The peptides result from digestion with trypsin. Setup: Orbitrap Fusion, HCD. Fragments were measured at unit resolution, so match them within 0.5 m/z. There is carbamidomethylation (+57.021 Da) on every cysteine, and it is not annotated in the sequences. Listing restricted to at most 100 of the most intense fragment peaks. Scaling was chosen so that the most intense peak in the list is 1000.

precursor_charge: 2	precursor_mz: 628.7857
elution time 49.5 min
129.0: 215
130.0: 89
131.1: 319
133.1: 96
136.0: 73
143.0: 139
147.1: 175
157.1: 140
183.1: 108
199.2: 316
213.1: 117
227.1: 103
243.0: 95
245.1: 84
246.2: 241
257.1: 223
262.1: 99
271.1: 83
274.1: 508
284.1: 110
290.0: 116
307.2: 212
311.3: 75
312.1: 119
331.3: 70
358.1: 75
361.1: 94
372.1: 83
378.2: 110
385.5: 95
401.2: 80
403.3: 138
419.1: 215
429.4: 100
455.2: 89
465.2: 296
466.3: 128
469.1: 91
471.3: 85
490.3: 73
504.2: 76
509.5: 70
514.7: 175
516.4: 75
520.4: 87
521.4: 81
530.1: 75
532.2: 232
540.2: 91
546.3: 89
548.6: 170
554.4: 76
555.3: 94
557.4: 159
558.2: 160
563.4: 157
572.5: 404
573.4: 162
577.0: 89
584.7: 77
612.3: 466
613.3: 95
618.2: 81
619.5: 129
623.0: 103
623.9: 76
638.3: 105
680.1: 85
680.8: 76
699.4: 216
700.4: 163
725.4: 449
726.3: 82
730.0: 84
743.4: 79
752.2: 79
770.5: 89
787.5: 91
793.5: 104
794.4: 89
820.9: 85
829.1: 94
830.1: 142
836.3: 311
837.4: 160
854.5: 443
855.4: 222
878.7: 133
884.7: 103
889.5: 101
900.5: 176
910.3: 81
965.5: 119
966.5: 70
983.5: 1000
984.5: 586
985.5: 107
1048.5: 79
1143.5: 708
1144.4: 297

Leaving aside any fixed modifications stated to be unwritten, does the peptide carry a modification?
No, none.

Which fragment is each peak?
147.1 y1, 246.2 a2, 274.1 b2, 307.2 y2, 361.1 y3-17, 378.2 y3, 403.3 b3, 465.2 y4, 466.3 y4 isotope, 504.2 a4, 532.2 b4, 572.5 y9^2, 612.3 y5, 613.3 y5 isotope, 725.4 y6, 726.3 y6 isotope, 854.5 y7, 855.4 y7 isotope, 983.5 y8, 984.5 y8 isotope, 1143.5 y9, 1144.4 y9 isotope

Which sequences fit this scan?
1. ICEELFSACK - 99%

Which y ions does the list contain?
y1, y2, y3, y4, y5, y6, y7, y8 and y9.